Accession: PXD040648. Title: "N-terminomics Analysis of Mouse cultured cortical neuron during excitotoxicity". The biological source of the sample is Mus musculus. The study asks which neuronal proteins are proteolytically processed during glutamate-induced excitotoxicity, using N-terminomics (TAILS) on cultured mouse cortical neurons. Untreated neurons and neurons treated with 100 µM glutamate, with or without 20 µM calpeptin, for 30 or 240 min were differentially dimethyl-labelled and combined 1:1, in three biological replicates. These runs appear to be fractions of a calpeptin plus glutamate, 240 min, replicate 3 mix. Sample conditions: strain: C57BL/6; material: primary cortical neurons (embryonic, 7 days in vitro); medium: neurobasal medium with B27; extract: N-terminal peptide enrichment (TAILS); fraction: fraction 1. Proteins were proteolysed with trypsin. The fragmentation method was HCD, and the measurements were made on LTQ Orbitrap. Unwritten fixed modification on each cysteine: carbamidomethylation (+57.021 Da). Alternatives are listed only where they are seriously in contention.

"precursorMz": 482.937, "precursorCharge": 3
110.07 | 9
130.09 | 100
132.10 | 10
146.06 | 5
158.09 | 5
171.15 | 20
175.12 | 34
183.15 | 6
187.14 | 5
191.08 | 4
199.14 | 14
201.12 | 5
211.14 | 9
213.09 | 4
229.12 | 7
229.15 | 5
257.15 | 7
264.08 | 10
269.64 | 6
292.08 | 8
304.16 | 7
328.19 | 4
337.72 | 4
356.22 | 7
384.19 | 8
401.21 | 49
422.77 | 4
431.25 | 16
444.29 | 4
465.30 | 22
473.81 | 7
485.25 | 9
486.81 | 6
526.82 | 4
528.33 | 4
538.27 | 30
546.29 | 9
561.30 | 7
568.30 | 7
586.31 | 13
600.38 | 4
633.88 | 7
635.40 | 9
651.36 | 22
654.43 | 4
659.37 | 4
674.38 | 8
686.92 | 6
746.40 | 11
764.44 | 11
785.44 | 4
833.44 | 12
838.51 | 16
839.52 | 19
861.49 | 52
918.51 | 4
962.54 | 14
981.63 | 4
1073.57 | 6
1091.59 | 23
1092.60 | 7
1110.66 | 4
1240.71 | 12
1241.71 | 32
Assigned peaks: 175.12: y1 +R, 304.16: y2 +E, 401.21: y3 +P, 538.27: y4 +H, 269.64: y4^2, 651.36: y5 +L, 764.44: y6 +L, 861.49: y7 +P, 431.25: y7^2, 962.54: y8 +T, 1091.59: y9 +E, 257.15: b2 +(+28.03)-EV, 356.22: b3 +V, 586.31: b5 +ET, 158.09: y1-NH3, 384.19: y3-NH3, 1073.57: y9-H2O, 568.30: b5-H2O, 130.09: a1, 229.15: a2, 171.15: internal VV-CO, 183.15: internal PL-CO, 199.14: internal VV, 201.12: internal VE-CO, 211.14: internal PL, 229.12: internal VE, 328.19: internal VVE, 110.07: Imm-H
Interpretation: (+28.03)-EVVETPLLHPER
Estimated probability: 90%
Calculated mass: 1445.7878 Da | Share of listed intensity explained: 63% | Order not fixed by the main ion series: E1-V2